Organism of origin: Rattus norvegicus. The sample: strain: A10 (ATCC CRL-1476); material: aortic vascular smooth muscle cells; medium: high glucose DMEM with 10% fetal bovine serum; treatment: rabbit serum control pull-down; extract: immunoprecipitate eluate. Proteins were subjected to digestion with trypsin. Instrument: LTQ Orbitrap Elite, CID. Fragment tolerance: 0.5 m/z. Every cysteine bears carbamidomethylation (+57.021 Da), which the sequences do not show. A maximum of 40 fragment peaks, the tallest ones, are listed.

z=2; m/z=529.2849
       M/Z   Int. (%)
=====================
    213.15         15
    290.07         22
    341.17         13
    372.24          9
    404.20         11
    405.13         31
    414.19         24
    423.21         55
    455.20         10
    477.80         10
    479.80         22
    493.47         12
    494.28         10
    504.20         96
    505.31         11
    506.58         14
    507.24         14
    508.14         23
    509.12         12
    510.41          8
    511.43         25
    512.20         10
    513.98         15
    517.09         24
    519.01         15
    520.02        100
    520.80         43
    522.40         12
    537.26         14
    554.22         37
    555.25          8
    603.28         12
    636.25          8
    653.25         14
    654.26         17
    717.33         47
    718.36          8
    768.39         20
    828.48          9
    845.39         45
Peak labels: b2 = 213.15; y2 = 290.07; b3 = 341.17; y3 = 405.13; y7++ = 423.21; b4 = 455.20; y8++ = 479.80; y4 = 504.20; y4 iso1 = 505.31; parent-H2O++ = 520.02; b5-NH3 = 537.26; b5 = 554.22; b5 iso1 = 555.25; y5 = 603.28; b6-NH3 = 636.25; b6 = 653.25; y6 = 717.33; y6 iso1 = 718.36; b7 = 768.39; y7 = 845.39
Possible peptides: {"VLQNVVDDR": "99%"}
Modifications: none; Molecular formula: C44H76N14O16; Theoretical neutral mass: 1056.5564 Da; Precursor mass error: -1.1 ppm; Cleavages seen: 7 of 8; Protein: Lipoma-preferred partner homolog (Lpp, Q5XI07); Protein positions: 377-385; Species: Rattus norvegicus; Neutral mass: 1056.555 Da; Order not fixed by the main ion series: D8-R9